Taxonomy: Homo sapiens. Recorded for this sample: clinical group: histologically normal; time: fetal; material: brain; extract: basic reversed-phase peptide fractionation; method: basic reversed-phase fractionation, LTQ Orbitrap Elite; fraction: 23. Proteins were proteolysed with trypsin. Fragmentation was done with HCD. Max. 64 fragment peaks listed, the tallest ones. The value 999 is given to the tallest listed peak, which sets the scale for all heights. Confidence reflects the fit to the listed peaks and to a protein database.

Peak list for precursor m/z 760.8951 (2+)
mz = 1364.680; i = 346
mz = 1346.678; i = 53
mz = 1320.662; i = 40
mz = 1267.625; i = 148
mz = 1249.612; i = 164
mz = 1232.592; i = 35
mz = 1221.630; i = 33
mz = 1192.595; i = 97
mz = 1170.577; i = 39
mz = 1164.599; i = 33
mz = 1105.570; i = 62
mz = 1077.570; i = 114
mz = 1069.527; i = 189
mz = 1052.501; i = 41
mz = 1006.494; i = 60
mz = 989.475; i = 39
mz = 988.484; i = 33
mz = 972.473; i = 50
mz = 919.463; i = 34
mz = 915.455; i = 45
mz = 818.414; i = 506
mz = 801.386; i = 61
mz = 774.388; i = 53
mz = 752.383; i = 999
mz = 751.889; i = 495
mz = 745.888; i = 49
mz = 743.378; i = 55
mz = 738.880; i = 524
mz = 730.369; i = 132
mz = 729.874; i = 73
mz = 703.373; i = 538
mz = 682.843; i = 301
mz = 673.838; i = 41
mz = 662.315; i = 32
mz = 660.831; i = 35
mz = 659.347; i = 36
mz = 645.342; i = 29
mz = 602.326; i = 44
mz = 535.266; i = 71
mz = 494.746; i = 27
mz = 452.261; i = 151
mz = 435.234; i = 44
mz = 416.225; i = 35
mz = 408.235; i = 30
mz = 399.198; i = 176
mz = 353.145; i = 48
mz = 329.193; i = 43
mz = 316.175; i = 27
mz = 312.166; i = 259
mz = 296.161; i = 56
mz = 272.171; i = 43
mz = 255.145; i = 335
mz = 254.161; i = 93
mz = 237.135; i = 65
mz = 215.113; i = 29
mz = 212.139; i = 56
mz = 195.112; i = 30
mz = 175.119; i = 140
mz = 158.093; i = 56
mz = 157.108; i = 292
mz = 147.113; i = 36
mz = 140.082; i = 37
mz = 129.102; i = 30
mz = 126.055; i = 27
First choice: RPPTPGPDTSVSGPR
Match confidence: confident
PTMs: none | Calculated monoisotopic mass: 1519.7743 Da | Precursor mass error: +0.9 ppm | Bond coverage: 13 of 14 | Protein match: Proline-rich protein 36 (PRR36, Q9H6K5) | Organism: Homo sapiens
Assigned peaks:
mz,ion
752.383,precursor-NH3++
703.373,y7
818.414,b8
751.889,precursor-H2O++
1364.680,y14
255.145,y2-NH3
682.843,y14++
157.108,y1-H2O
312.166,y3-NH3
1069.527,y11
399.198,y4-NH3
1249.612,b13
452.261,b4
1267.625,y13
175.119,y1
1077.570,a11
1192.595,b12
254.161,b2
535.266,y11++
237.135,b2-NH3
1105.570,b11
801.386,b8-NH3
1006.494,b10
158.093,y1-NH3
296.161,int. PPT
1346.678,b14
972.473,y10
915.455,y9
435.234,b4-NH3
602.326,y6
272.171,y2
329.193,y3
673.838,b14++
1052.501,y11-NH3
989.475,b10-NH3
1170.577,y12
1232.592,b13-NH3
416.225,y4
919.463,b9
1164.599,a12
988.484,b10-H2O
195.112,int. PP
494.746,b10-H2O++